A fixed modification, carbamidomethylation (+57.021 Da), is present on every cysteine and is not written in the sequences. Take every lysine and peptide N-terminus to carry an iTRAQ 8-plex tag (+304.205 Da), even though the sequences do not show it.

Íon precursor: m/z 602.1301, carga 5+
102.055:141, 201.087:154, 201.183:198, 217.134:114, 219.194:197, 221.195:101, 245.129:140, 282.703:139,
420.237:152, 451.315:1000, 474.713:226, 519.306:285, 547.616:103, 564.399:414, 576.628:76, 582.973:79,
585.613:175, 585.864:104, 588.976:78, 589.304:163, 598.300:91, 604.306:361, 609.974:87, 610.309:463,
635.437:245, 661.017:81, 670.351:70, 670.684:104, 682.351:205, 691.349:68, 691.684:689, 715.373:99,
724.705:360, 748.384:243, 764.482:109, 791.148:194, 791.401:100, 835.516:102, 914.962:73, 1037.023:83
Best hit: M[+15.9949]HPM[+15.9949]DPYKSTPFVAEALK
Confidence: highly likely, 90%
Other contenders: M[+15.9949]HP[+15.9949]MDPYKSTPFVAEALK (less likely, 10%)
The doubt is over which residue is modified.
PTMs: oxidation on M1 and oxidation on M4
Chemical formula: C115[13C]21H216N31[15N]3O37S2
Monoisotopic mass: 3005.6123 Da
Precursor mass error: +0.6 ppm
Explained intensity: 65%
Bonds covered: 11 of 17
Ions assigned (top candidate): y1 451.315, b12^3+ 691.684, b10^3+ 610.309, y2 564.399, b13^3+ 724.705, y3 635.437, b14^3+ 748.384, b5^2+ 474.713, b2 589.304, internal AE 201.087, E immonium 102.055, internal PF 245.129, y2^2+ 282.703, internal PF-28 217.134, y4 764.482, b8^3+ 547.616, y5 835.516, b15^3+ 791.401, b12^2+ 1037.023, b9^3+ 576.628, b10^2+ 914.962

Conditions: The sample derives from Phaeodactylum tricornutum. Conditions of this sample: material: cells; fraction: fraction 1. Tandem mass spectra were obtained on LTQ Orbitrap Velos.